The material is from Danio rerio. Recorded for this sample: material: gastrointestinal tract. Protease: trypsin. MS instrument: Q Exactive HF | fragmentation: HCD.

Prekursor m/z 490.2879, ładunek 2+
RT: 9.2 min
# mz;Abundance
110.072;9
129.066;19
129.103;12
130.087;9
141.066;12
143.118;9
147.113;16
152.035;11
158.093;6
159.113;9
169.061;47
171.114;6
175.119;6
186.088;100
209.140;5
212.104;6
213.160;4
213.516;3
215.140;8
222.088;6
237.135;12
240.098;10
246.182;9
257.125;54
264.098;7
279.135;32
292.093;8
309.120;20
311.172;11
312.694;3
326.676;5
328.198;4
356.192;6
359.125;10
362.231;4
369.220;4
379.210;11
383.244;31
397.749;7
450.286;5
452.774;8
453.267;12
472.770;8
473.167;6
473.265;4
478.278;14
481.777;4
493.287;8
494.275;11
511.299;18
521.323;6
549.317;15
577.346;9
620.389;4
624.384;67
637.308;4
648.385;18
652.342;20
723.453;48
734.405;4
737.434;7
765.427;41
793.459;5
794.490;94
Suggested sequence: GQAVLQHVK
Probability correct: 99%
Mods: none | Elemental formula: C43H74N14O12 | Precursor mass error: +0.2 ppm | Cleavages seen: 7 of 8 | Precursor neutral mass: 978.561 Da
Annotation:
mz,ion
147.113,y1
246.182,y2
383.244,y3
511.299,y4
624.384,y5
312.694,y5²⁺
723.453,y6
362.231,y6²⁺
794.490,y7
397.749,y7²⁺
186.088,b2
257.125,b3
356.192,b4
129.103,y1-H2O
130.087,y1-NH3
493.287,y4-H2O
494.275,y4-NH3
453.267,y8-NH3²⁺
169.061,b2-NH3
240.098,b3-NH3
158.093,a2
328.198,a4
481.777,parent-NH3²⁺
143.118,AV-CO internal
171.114,AV internal
209.140,HV-CO internal
213.160,VL internal
237.135,HV internal
379.210,LQH internal
478.278,VLQH internal
110.072,H immonium